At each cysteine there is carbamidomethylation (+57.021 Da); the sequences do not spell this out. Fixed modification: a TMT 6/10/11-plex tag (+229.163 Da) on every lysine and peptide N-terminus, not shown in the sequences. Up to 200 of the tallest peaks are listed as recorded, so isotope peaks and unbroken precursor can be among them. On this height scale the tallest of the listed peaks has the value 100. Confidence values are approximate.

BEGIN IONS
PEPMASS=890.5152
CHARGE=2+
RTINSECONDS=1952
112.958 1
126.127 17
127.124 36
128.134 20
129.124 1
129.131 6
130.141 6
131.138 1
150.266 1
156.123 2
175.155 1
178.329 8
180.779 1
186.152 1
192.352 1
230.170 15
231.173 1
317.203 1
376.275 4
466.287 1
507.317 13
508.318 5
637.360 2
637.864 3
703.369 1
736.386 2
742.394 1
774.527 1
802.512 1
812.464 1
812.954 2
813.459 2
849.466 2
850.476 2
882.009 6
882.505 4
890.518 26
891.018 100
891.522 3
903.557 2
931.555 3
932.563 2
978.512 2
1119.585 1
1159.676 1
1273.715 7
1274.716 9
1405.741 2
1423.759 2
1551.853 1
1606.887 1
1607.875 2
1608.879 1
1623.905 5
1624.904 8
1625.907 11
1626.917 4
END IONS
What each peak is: 376.275 y1 +K; 507.317 y2 +M; 736.386 y4 +ND; 849.466 y5 +I; 978.512 y6 +E; 317.203 b1 +S; 802.512 b3 +QK; 931.555 b4 +E; 466.287 b4^2+; 1273.715 b7 +IND; 637.360 b7^2+; 774.527 a3; 882.009 precursor-17^2+; 890.518 precursor^2+; 230.170 whole tag; 126.127 reporter ion; 127.124 reporter ion; 128.134 reporter ion; 129.131 reporter ion; 130.141 reporter ion; 131.138 reporter ion; 231.173 whole tag iso1; 508.318 y2 iso1; 637.864 b7^2+ iso1; 850.476 y5 iso1; 882.505 precursor-17^2+ iso1; 932.563 b4 iso1; 1274.716 b7 iso1
Match: SQKEINDMK (confident, 99%)
Mods: only the fixed ones; Bonds covered: 6 of 8; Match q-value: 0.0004; Protein's organism: Homo sapiens; Order not fixed by the main ion series: Q2-K3, N6-D7

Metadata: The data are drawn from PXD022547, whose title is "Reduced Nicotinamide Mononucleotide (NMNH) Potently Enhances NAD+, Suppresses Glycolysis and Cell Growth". Organism: Homo sapiens. Sample details: material: cultured cells. The peptides come from proteins digested with trypsin. For these measurements the instrument was Orbitrap Fusion Lumos and fragmentation was done by HCD.